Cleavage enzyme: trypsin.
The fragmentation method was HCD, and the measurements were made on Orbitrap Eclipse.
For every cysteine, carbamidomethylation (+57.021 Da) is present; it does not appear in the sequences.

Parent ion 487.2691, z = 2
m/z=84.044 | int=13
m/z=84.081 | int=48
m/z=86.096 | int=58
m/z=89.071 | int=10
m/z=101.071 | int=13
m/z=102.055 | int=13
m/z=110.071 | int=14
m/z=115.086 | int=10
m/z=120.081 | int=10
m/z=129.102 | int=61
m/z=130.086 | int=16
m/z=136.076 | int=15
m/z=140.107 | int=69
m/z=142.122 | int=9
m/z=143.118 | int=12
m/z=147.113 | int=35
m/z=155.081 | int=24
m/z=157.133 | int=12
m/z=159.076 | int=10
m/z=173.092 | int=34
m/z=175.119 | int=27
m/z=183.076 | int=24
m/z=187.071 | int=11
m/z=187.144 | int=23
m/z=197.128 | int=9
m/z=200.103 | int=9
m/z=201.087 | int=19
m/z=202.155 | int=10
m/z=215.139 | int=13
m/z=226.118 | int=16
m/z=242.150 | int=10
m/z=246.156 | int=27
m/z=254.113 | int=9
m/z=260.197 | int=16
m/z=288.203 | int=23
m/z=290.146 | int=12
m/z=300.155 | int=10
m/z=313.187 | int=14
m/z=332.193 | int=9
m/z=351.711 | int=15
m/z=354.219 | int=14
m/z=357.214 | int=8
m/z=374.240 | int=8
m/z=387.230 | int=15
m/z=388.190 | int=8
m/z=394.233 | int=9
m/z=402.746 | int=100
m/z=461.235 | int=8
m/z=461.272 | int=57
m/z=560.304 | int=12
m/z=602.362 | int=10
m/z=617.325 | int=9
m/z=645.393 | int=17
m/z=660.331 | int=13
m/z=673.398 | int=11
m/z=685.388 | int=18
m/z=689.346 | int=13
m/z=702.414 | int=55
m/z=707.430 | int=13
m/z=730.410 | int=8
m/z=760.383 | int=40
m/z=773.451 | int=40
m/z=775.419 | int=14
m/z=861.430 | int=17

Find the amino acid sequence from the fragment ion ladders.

In neutral form, the 2+ precursor at m/z 487.2691 has a mass of 972.524 Da.

y ladder as read from the C-terminus, with water plus a proton (19.018) as the base:
y1 147.113: +128.095 = K
y2 260.197: +113.084 = L/I
y3 374.240: +114.043 = N
y4 461.272: +87.032 = S
y 645.393: +184.121 = possibly A + L/I
y 702.414: +57.021 = G
y 773.451: +71.037 = A
Beyond the last y ion, up to the whole peptide (MH+): 200.08 = possibly A + E

Reading, N- to C-terminus: <gap 200.08>AG<gap 184.121>SNLK (unresolved stretches are given as masses). L is written for L/I.

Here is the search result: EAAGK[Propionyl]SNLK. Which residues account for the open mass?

200.08: EA, 200.080 by calculation
184.121: K[Propionyl], 184.121 by calculation
Total: 972.524 Da calculated, 972.524 Da from the precursor.

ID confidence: 90%
Fragment matches: {"147.11": "y1 +K", "260.20": "y2 +L", "374.24": "y3 +N", "461.27": "y4 +S", "645.39": "y5 +K[Propionyl]", "702.41": "y6 +G", "351.71": "y6(2+)", "773.45": "y7 +A", "387.23": "y7(2+)", "201.09": "b2 +EA", "129.10": "y1-H2O", "130.09": "y1-NH3", "357.21": "y3-NH3", "685.39": "y6-NH3", "183.08": "b2-H2O", "254.11": "b3-H2O", "102.06": "a1", "173.09": "a2", "200.10": "internal AAG", "313.19": "internal AGK[Propionyl]", "84.04": "immonium E-H2O", "84.08": "immonium K-NH3", "86.10": "immonium L/I"}